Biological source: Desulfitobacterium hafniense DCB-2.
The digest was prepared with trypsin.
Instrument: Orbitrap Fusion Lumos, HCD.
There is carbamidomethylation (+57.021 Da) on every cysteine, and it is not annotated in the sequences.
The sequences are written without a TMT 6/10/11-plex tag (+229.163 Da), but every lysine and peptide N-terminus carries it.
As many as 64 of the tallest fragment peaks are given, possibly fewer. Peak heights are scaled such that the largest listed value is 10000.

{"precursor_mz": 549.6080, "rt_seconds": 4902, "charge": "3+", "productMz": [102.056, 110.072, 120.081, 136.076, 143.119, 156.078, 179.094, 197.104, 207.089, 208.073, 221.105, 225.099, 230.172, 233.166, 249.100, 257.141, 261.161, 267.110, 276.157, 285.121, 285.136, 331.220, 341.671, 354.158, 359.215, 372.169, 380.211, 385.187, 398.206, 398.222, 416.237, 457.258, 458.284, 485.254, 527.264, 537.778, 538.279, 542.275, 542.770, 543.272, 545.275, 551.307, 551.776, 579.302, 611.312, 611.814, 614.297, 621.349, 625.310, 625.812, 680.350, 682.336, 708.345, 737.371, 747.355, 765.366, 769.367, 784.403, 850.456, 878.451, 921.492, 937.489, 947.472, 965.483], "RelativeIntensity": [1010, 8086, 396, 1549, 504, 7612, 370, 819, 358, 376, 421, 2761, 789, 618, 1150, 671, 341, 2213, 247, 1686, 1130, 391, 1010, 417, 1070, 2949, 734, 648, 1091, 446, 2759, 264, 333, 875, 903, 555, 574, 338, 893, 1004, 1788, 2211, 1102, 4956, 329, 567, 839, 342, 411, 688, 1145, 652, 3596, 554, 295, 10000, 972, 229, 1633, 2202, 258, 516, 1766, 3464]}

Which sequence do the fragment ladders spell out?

From precursor m/z 549.6080 and charge 3+, the neutral mass comes to 1645.802 Da.

For the y series, read from the C-terminus and start from water plus a proton (19.018):
y1 156.078: +137.060 = H
y2 285.121: +129.043 = E
y3 398.206: +113.085 = L/I
y4 545.275: +147.069 = F
y5 682.336: +137.061 = H
y6 769.367: +87.031 = S
From the last y ion to the intact peptide (MH+): 877.44 = a stretch of undetermined residues

Beginning at a proton (1.007), read the b ions from the N-terminus:
b1 359.215: +358.208 = E with the terminal +229.16
b2 416.237: +57.022 = G
b3 579.302: +163.065 = Y
b4 708.345: +129.043 = E
b5 765.366: +57.021 = G
b6 878.451: +113.085 = L/I
b7 965.483: +87.032 = S

It matches EGYEGISHFIEH, which is 1645.794 Da by calculation. Telling L from I takes more than these masses.

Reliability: 99%
Ion assignments:
imm. E	102.056
imm. H	110.072
imm. F	120.081
imm. Y	136.076
y1	156.078
internal SH-CO	197.104
internal SH-H2O	207.089
internal SH	225.099
intact tag	230.172
internal FI-CO	233.166
internal HF-CO	257.141
internal FI	261.161
y2-H2O	267.110
y2	285.121
internal HF	285.136
a1	331.220
y5++	341.671
internal SHF-H2O	354.158
b1	359.215
internal SHF	372.169
y6++	385.187
y3	398.206
b2-H2O	398.222
b2	416.237
internal ISHF	485.254
y4-H2O	527.264
b8-H2O++	542.770
b8-H2O++ isotope	543.272
y4	545.275
a3	551.307
b8++	551.776
b3	579.302
b9++	625.310
a4	680.350
y5	682.336
b4	708.345
b11-H2O++	737.371
b5-H2O	747.355
b5	765.366
y6	769.367
a6	850.456
b6	878.451
a7	937.489
b7-H2O	947.472
b7	965.483